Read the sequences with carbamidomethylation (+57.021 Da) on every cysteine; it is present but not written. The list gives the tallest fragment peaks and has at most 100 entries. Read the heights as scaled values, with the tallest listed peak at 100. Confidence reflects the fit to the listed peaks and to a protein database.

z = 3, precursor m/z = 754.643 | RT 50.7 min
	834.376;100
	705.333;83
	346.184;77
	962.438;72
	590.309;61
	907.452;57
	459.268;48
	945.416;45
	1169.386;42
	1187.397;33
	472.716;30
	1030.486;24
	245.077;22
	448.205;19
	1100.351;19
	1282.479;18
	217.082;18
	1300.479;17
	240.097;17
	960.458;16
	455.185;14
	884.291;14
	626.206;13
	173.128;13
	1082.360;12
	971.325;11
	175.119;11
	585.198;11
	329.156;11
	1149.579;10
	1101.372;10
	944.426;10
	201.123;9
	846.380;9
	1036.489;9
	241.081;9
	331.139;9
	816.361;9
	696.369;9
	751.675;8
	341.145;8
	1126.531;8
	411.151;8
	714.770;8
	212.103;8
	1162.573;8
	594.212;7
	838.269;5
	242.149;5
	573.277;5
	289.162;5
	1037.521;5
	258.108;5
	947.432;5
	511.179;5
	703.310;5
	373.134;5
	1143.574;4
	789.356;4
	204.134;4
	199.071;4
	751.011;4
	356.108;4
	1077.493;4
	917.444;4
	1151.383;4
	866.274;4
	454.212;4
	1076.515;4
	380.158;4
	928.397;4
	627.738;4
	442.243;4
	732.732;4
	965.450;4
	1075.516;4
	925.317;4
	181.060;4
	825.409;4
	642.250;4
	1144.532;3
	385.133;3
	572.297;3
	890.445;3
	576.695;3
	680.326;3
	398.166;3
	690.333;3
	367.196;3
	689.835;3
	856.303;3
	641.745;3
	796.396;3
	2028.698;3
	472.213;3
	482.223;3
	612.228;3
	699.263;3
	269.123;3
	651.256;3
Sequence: DEEN[+0.9840]HEESESLQEDMLGNR
Confidence in the match: 98%
Modified residues: deamidation on N4
Calculated mass: 2260.9026 Da
Explained intensity: 68%
Bonds covered: 13 of 18
Protein match: Cell division cycle and apoptosis regulator protein 1 (CCAR1, Q8IX12)
Position in protein: 985-1003
Taxon: Homo sapiens
Order not fixed by the main ion series: D1-E2, E3-H5, E9-S10
Identified fragments: 173.128 int. SL-CO, 175.119 y1, 201.123 int. SL, 217.082 a2, 240.097 int. QE-H2O, 242.149 int. LQ, 245.077 b2, 258.108 int. QE, 289.162 y2, 329.156 y3-NH3, 346.184 y3, 356.108 b3-H2O, 373.134 int. QED, 442.243 y4-NH3, 459.268 y4, 472.716 y8-H2O++, 511.179 int. EEN[+0.9840]H, 573.277 y5-NH3, 585.198 b10-H2O++, 590.309 y5, 626.206 b5, 641.745 b11-H2O++, 642.250 b11-H2O++ iso1, 705.333 y6, 714.770 b12++, 816.361 y7-H2O, 834.376 y7, 866.274 b7-H2O, 884.291 b7, 944.426 y8-H2O, 945.416 y8-NH3, 962.438 y8, 971.325 b8, 1075.516 y9, 1076.515 y9 iso1, 1082.360 b9-H2O, 1144.532 y10-H2O, 1169.386 b10-H2O, 1187.397 b10, 1282.479 b11-H2O, 1300.479 b11

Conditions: Sample origin: Homo sapiens. Peptides were produced with trypsin as the protease. Peptides were fragmented with HCD.